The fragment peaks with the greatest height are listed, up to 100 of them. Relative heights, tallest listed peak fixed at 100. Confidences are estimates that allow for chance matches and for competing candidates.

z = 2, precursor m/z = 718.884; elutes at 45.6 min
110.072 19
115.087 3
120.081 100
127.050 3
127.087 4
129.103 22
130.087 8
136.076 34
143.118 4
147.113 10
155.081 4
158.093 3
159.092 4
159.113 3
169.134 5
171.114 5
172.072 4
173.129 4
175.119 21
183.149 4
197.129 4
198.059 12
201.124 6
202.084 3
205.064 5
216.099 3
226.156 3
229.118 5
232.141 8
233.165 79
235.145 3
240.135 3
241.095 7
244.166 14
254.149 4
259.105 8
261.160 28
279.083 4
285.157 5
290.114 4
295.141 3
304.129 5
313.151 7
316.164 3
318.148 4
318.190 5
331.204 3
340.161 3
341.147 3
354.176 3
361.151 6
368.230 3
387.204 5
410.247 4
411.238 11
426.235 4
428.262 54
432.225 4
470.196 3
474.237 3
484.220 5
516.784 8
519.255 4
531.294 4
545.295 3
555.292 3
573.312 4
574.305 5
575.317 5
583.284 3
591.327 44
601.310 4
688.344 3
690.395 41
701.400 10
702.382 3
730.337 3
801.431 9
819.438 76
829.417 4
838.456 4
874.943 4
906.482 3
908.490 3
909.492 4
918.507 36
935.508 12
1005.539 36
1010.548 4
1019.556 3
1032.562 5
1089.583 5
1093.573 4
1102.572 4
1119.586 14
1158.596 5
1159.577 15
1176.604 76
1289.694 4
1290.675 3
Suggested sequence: FLGNSVEVYPVGR, probability 90%
Mods: none; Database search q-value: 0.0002; Observed mass: 1435.753 Da
Annotated peaks: 120.081: immonium F, 136.076: immonium Y, 143.118: internal LG-CO, 158.093: y1-NH3, 169.134: internal PV-CO, 171.114: internal LG, 172.072: internal GN, 175.119: y1, 197.129: internal PV, 201.124: internal VE-CO, 202.084: internal NS, 229.118: internal VE, 232.141: y2, 233.165: a2, 241.095: internal GNS-H2O, 254.149: internal PVG, 259.105: internal GNS, 261.160: b2, 285.157: internal LGN, 411.238: y4-NH3, 428.262: y4, 432.225: b4, 519.255: b5, 574.305: y5-NH3, 591.327: y5, 690.395: y6, 730.337: b7-NH3, 801.431: y7-H2O, 819.438: y7, 829.417: b8-NH3, 918.507: y8, 1005.539: y9, 1119.586: y10, 1158.596: y11-H2O, 1159.577: y11-NH3, 1176.604: y11, 1289.694: y12

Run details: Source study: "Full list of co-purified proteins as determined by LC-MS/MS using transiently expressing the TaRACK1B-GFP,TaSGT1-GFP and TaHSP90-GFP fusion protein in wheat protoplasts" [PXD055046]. Sampled organism(s): Triticum aestivum. Conditions of this sample: material: protoplasts; genotype: transient expression of TaSGT1-GFP; treatment: bait TaSGT1-GFP; time: 16 h after transfection; extract: immunoprecipitation eluate. Digestion was done with trypsin. Fragmentation = HCD.